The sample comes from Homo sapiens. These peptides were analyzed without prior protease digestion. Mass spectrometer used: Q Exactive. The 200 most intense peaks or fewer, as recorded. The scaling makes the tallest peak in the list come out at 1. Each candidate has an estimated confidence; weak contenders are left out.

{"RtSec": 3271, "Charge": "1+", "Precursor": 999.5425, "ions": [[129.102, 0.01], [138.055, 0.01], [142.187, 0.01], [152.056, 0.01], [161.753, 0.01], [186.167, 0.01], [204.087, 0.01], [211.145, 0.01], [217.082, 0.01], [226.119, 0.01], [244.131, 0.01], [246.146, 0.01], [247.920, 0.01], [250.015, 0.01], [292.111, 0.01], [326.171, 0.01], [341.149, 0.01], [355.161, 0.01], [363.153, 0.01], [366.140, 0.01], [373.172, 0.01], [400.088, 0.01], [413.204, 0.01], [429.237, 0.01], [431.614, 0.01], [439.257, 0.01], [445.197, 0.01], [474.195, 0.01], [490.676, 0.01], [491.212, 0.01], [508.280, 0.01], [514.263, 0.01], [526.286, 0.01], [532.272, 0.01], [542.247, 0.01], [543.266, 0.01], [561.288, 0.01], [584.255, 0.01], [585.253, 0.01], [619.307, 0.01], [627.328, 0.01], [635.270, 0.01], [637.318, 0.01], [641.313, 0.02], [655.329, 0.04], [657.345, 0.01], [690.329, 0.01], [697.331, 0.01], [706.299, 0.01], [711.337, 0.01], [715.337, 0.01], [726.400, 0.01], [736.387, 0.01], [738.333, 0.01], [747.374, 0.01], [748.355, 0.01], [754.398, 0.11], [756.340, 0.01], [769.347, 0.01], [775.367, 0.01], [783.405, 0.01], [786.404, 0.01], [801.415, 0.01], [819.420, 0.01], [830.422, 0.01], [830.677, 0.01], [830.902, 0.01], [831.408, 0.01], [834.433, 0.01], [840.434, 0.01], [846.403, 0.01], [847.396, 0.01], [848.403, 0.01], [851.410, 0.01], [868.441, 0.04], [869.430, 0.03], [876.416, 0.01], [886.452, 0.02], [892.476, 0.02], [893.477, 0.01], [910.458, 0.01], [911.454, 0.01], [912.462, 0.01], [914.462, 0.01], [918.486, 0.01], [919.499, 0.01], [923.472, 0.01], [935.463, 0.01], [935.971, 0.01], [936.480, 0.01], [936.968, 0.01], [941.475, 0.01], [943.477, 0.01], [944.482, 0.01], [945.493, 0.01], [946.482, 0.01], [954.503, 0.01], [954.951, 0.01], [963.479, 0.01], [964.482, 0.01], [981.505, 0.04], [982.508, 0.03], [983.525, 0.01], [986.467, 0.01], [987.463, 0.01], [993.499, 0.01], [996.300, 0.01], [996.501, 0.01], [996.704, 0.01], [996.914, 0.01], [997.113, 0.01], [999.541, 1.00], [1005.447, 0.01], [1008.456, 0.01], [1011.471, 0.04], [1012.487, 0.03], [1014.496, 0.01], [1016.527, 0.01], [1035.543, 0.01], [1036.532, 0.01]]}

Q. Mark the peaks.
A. 246.15 y2+ | 561.29 y5+ | 690.33 y6+ | 886.45 y8+ | 211.15 b2+ | 439.26 b4+ | 526.29 b5+ | 655.33 b6+ | 754.40 b7+ | 868.44 b8+ | 869.43 y8-NH3+ | 508.28 b5-H2O+ | 637.32 b6-H2O+ | 736.39 b7-H2O+ | 851.41 b8-NH3+ | 726.40 a7+ | 999.54 p+ | 326.17 int(PVE) | 413.20 int(PVES) | 542.25 int(PVESE) | 641.31 int(PVESEV)

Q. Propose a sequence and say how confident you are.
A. IPVESEVNL
Est. probability: 99%

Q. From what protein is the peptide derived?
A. Lymphoid-specific helicase (HELLS, Q9NRZ9), residues 550 to 558.